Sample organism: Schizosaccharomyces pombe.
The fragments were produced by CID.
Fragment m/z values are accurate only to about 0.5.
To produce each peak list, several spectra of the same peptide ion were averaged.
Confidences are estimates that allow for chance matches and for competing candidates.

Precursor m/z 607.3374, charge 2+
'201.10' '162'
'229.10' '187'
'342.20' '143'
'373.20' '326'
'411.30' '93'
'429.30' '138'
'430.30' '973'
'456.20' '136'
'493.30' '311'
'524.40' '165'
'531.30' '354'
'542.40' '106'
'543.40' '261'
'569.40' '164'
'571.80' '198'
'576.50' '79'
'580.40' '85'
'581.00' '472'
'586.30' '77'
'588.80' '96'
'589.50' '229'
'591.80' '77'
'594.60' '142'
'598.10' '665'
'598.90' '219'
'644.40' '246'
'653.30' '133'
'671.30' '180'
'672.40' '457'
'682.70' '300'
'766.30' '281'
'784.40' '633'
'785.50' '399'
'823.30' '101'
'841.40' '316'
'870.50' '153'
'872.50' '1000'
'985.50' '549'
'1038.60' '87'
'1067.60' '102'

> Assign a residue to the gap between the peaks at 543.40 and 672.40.
Peak-to-peak difference 129.00; matches glutamate (E), residue mass 129.04.

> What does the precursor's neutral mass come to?
Neutral mass: 1212.660 Da; formula: (m/z − 1.00728) × 2.

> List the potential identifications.
DLLSLELGPEK
How sure: confident, 99%

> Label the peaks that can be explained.
y3 = 373.20 | y4 = 430.30 | y5 = 543.40 | y6 = 672.40 | y8 = 872.50 | y9 = 985.50 | y9^2 = 493.30 | b2 = 229.10 | b3 = 342.20 | b4 = 429.30 | b5 = 542.40 | b6 = 671.30 | b7 = 784.40 | b8 = 841.40 | b10 = 1067.60 | b4-H2O = 411.30 | b5-H2O = 524.40 | b6-H2O = 653.30 | b7-H2O = 766.30 | b8-H2O = 823.30 | a2 = 201.10 | precursor-H2O^2 = 598.10

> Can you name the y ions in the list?
y3, y4, y5, y6, y8 and y9.

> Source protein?
Vacuolar protein sorting-associated protein 33 (vps33, Q9P7V6), residues 138 to 148.

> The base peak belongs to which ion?
m/z: 872.50 | Ion: y8 | Description: the last 8 residues (SLELGPEK), charge 1+